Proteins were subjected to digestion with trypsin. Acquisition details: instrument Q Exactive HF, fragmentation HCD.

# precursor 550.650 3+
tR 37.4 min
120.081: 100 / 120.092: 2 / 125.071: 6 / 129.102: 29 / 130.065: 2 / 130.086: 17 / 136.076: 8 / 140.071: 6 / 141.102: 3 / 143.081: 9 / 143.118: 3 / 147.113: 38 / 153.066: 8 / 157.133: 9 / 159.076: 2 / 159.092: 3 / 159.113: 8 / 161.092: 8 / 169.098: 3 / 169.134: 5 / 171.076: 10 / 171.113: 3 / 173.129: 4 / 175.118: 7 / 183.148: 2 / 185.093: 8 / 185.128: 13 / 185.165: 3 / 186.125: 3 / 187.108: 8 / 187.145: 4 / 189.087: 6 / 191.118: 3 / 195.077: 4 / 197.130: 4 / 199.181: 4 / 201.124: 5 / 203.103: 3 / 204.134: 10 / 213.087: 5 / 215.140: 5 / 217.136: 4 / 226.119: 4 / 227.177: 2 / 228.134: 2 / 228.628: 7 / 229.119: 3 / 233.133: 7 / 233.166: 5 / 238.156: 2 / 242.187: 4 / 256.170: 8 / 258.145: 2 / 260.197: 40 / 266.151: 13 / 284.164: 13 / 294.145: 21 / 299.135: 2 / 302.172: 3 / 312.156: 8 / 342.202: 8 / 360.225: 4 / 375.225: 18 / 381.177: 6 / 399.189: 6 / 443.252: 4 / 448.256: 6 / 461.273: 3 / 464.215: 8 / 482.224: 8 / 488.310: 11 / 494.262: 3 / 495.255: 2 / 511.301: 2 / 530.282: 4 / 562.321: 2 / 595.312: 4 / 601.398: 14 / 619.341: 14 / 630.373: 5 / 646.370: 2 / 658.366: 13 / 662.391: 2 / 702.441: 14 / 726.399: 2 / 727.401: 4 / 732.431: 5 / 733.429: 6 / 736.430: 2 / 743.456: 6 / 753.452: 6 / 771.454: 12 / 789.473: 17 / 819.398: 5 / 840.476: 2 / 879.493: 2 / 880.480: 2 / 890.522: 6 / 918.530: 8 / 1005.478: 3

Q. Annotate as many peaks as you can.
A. imm(F) (120.08), y1-H2O+ (129.10), y1-NH3+ (130.09), y1+ (147.11), b3-H2O++ (175.12), y2-H2O+ (186.13), y2-NH3+ (187.11), y2+ (204.13), IGS internal (258.15), y4+ (360.23), y5+ (461.27), b5+ (511.30), y6+ (562.32), y7+ (619.34), a6+ (630.37), b6+ (658.37), y8+ (732.43), a7+ (743.46), b7-H2O+ (753.45), b7+ (771.45), y9+ (879.49), a8+ (890.52), b8+ (918.53)

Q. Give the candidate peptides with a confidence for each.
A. RPIGSFIFLGTTGVGK (very high)

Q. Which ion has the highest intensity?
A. The peak at m/z 120.081 is imm(F): the immonium ion of phenylalanine.

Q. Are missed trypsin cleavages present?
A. Missed sites: 0.

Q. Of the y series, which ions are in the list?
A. y1, y2, y4, y5, y6, y7, y8 and y9.